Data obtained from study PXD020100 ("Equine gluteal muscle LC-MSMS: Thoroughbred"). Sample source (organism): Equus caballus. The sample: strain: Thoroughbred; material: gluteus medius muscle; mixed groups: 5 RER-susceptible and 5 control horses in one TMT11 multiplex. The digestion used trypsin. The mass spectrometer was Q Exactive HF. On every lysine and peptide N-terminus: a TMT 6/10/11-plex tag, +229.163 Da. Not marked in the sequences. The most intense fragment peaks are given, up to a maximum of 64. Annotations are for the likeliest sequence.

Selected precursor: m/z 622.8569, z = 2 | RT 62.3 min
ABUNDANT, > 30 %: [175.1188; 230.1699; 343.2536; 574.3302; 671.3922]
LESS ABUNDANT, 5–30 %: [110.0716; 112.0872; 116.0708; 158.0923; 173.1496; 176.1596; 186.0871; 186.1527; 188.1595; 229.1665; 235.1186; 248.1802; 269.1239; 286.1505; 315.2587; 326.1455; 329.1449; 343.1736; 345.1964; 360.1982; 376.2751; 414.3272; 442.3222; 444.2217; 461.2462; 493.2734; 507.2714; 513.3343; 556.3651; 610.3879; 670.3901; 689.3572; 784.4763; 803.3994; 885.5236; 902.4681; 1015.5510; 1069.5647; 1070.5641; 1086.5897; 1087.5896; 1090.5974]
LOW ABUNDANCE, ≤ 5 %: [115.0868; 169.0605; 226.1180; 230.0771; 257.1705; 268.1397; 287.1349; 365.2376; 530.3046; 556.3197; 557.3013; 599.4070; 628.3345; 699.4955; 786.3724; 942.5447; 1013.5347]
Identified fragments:
* 175.1188 = y1
* 360.1982 = y3
* 461.2462 = y4
* 574.3302 = y5
* 689.3572 = y6
* 803.3994 = y7
* 902.4681 = y8
* 343.2536 = b1
* 442.3222 = b2
* 556.3651 = b3
* 671.3922 = b4
* 784.4763 = b5
* 885.5236 = b6
* 942.5447 = b7
* 158.0923 = y1-NH3
* 286.1505 = y2-NH3
* 343.1736 = y3-NH3
* 444.2217 = y4-NH3
* 556.3197 = y5-H2O
* 557.3013 = y5-NH3
* 786.3724 = y7-NH3
* 315.2587 = a1
* 414.3272 = a2
* 186.0871 = internal-GQ
* 230.0771 = internal-ND
* 269.1239 = internal-TGQ-H2O
* 287.1349 = internal-TGQ
* 329.1449 = internal-VND
* 112.0872 = immonium R-NH3
* 230.1699 = whole tag
Candidates: {"LVNDLTGQR": 0.99}
Chemical formula: C50[13C]4H94N15[15N]O17 | Calculated monoisotopic mass: 1243.7087 Da | Share of listed intensity explained: 67% | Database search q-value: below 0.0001 | Source protein: Myosin-1 (MYH1, Q8MJV0) | Position in protein: 1272-1280 | Taxon: Equus caballus | Residues whose order the peaks leave open: none